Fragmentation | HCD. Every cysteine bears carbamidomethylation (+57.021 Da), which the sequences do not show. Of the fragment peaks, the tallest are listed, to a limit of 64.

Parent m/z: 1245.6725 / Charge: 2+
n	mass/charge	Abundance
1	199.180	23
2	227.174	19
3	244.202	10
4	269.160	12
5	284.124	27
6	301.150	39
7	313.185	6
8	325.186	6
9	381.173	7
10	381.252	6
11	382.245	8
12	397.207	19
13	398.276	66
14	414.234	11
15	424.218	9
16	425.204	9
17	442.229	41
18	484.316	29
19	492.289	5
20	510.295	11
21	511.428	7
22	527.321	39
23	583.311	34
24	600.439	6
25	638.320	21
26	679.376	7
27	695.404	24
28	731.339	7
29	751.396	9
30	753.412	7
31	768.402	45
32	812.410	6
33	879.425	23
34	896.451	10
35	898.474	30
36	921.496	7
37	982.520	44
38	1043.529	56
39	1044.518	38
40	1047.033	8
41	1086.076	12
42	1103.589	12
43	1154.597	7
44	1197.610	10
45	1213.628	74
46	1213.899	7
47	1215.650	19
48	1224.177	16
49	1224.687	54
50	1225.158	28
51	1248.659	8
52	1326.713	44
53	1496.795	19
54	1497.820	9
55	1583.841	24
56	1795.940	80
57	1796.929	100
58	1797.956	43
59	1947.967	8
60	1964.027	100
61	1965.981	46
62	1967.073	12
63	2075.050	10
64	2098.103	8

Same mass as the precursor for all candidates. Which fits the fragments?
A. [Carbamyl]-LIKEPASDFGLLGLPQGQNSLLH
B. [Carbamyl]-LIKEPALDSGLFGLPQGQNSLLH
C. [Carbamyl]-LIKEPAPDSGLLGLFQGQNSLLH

Chosen: C ([Carbamyl]-LIKEPAPDSGLLGLFQGQNSLLH). b and y ions that find a matching peak: 15 for A, 14 for B and 18 for C.

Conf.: fairly high, 95%
Explained peaks:
- 269.160: y2
- 382.245: y3
- 583.311: y5
- 768.402: y7
- 896.451: y8
- 1043.529: y9
- 1213.628: y11
- 1326.713: y12
- 1496.795: y14
- 1583.841: y15
- 1795.940: y17
- 898.474: y17++
- 1964.027: y19
- 982.520: y19++
- 1047.033: y20++
- 398.276: b3
- 527.321: b4
- 695.404: b6
- 879.425: y8-NH3
- 2075.050: y20-H2O
- 381.252: b3-NH3
- 510.295: b4-NH3
- 199.180: int. LL-CO
- 227.174: int. LL
- 284.124: int. APD
- 381.173: int. PAPD
- 1796.929: y17 isotope